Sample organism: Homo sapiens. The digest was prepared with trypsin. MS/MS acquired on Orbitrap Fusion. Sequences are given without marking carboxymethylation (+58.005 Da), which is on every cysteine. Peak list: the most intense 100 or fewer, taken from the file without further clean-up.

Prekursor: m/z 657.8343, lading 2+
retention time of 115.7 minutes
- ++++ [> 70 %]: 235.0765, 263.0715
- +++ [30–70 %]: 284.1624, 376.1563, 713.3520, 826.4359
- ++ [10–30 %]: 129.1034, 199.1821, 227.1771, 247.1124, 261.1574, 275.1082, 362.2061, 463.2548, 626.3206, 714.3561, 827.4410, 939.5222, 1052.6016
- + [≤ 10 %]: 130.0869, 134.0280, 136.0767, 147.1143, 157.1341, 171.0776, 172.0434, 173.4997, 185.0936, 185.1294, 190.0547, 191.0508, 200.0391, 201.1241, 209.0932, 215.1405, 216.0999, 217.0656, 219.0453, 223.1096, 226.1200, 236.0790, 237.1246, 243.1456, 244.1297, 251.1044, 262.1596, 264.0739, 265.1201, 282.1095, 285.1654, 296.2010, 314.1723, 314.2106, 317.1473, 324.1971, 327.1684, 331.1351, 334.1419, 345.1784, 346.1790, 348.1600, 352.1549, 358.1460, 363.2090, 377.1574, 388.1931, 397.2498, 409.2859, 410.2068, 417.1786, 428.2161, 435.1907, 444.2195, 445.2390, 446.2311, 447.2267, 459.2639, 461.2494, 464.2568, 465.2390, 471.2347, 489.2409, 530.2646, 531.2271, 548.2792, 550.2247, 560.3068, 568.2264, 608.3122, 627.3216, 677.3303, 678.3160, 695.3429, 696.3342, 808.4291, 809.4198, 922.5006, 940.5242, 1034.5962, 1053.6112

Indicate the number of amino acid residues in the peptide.
Peptide length = 11 residues.

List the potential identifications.
1. TCLLISYTTNK, secure, 99%

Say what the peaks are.
129.1034 is y1-H2O, 130.0869 is y1-NH3, 136.0767 is immonium Y, 147.1143 is y1, 199.1821 is int. LL-CO, 201.1241 is int. IS, 216.0999 is int. TN, 223.1096 is int. SY-CO, 227.1771 is int. LL, 235.0765 is a2, 236.0790 is a2+i, 237.1246 is int. YT-CO, 243.1456 is y2-H2O, 244.1297 is y2-NH3, 247.1124 is int. CL-CO, 251.1044 is int. SY, 261.1574 is y2, 262.1596 is y2+i, 263.0715 is b2, 264.0739 is b2+i, 265.1201 is int. YT, 275.1082 is int. CL, 296.2010 is int. LIS-H2O, 314.2106 is int. LIS, 317.1473 is int. TTN, 334.1419 is int. SYT-H2O, 345.1784 is y3-NH3, 348.1600 is a3, 352.1549 is int. SYT, 358.1460 is b3-H2O, 362.2061 is y3, 363.2090 is y3+i, 376.1563 is b3, 377.1574 is b3+i, 388.1931 is int. CLL, 445.2390 is y4-H2O, 446.2311 is y4-NH3, 461.2494 is a4, 463.2548 is y4, 464.2568 is y4+i, 465.2390 is int. ISYT, 471.2347 is b4-H2O, 489.2409 is b4, 608.3122 is y5-H2O, 626.3206 is y5, 627.3216 is y5+i, 695.3429 is y6-H2O, 713.3520 is y6, 714.3561 is y6+i, 808.4291 is y7-H2O, 826.4359 is y7, 827.4410 is y7+i, 922.5006 is y8-NH3, 939.5222 is y8, 940.5242 is y8+i, 1034.5962 is y9-H2O, 1052.6016 is y9, 1053.6112 is y9+i

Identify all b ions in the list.
b2, b3 and b4.

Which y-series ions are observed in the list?
y1, y2, y3, y4, y5, y6, y7, y8 and y9.

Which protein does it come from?
Cell division control protein 42 homolog (CDC42, P60953), residues 17 to 27.

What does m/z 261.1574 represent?
The peak at m/z 261.1574 is y2: the last 2 residues (NK), charge 1+.